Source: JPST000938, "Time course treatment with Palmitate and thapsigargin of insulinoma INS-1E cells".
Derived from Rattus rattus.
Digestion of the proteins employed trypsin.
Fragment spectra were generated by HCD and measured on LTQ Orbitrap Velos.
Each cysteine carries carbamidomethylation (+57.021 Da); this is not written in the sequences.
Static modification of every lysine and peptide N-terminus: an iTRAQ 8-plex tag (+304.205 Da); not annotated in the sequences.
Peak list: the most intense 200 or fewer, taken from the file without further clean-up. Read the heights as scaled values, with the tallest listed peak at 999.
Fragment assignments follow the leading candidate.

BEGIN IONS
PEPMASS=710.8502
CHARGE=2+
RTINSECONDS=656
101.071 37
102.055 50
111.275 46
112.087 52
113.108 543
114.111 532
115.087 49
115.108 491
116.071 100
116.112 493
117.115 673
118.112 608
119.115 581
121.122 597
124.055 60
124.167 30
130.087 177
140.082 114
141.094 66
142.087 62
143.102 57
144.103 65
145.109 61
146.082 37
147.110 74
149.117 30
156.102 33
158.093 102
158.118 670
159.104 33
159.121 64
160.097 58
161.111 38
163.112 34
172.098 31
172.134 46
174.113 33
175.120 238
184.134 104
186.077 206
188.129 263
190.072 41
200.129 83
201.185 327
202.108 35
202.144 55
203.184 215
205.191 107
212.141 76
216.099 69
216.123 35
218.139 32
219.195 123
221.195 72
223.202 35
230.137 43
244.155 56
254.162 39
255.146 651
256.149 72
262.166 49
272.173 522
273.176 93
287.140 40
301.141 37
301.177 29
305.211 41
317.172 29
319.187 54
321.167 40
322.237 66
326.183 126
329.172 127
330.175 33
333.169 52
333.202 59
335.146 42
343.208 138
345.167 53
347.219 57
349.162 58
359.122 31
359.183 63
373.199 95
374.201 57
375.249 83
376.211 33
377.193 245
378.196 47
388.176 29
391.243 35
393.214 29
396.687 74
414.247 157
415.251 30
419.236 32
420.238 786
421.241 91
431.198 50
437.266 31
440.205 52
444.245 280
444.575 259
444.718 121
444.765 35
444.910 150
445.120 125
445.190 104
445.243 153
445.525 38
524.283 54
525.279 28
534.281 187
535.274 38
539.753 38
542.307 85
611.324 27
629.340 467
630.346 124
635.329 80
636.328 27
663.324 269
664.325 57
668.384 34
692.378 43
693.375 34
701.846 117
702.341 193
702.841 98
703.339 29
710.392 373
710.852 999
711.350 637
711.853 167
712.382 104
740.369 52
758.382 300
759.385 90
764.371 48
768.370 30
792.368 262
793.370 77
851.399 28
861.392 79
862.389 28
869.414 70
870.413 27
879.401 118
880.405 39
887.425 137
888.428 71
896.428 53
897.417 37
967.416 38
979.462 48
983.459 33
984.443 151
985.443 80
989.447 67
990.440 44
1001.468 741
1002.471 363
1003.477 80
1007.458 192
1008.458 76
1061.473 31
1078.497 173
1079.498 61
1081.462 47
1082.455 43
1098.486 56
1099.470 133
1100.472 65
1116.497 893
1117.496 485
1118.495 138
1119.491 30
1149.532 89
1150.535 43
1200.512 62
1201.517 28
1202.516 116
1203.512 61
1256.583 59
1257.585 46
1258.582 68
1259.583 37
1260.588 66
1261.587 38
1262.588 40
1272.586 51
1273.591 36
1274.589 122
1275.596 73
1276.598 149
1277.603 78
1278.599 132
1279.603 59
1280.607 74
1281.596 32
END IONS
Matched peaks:
* 101.071 = Q immonium
* 102.055 = E immonium
* 112.087 = R-NH3 immonium
* 113.108 = reporter
* 114.111 = reporter
* 115.108 = reporter
* 116.112 = reporter
* 117.115 = reporter
* 118.112 = reporter
* 119.115 = reporter
* 121.122 = reporter
* 158.093 = y1-NH3
* 175.120 = y1
* 216.099 = int SQ
* 254.162 = y2-H2O
* 255.146 = y2-NH3
* 256.149 = y2-NH3 iso1
* 272.173 = y2
* 273.176 = y2 iso1
* 287.140 = int SQA
* 305.211 = cleaved tag
* 326.183 = y3-NH3
* 343.208 = y3
* 414.247 = y4
* 415.251 = y4 iso1
* 420.238 = b1
* 421.241 = b1 iso1
* 525.279 = y5-NH3
* 534.281 = b2
* 542.307 = y5
* 611.324 = y6-H2O
* 629.340 = y6
* 630.346 = y6 iso1
* 635.329 = a3
* 636.328 = a3 iso1
* 663.324 = b3
* 664.325 = b3 iso1
* 701.846 = p-H2O 2+
* 702.341 = p-NH3 2+
* 702.841 = p-NH3 2+ iso1
* 703.339 = p-NH3 2+ iso2
* 710.852 = p 2+
* 711.350 = p 2+ iso1
* 711.853 = p 2+ iso2
* 740.369 = y7-H2O
* 758.382 = y7
* 759.385 = y7 iso1
* 764.371 = a4
* 792.368 = b4
* 793.370 = b4 iso1
* 851.399 = a5
* 861.392 = b5-H2O
* 862.389 = b5-H2O iso1
* 869.414 = y8-H2O
* 870.413 = y8-H2O iso1
* 879.401 = b5
* 880.405 = b5 iso1
* 887.425 = y8
* 888.428 = y8 iso1
* 979.462 = a6
* 983.459 = y9-H2O
* 984.443 = y9-NH3
* 985.443 = y9-NH3 iso1
* 989.447 = b6-H2O
* 990.440 = b6-H2O iso1
* 1001.468 = y9
* 1002.471 = y9 iso1
* 1003.477 = y9 iso2
* 1007.458 = b6
* 1008.458 = b6 iso1
* 1061.473 = b7-NH3
* 1078.497 = b7
* 1079.498 = b7 iso1
* 1149.532 = b8
* 1150.535 = b8 iso1
Peptide: DNEESQAAPR [secure]
Modifications: only the fixed ones
Calculated monoisotopic mass: 1419.6897 Da
Cleavages seen: 9 of 9
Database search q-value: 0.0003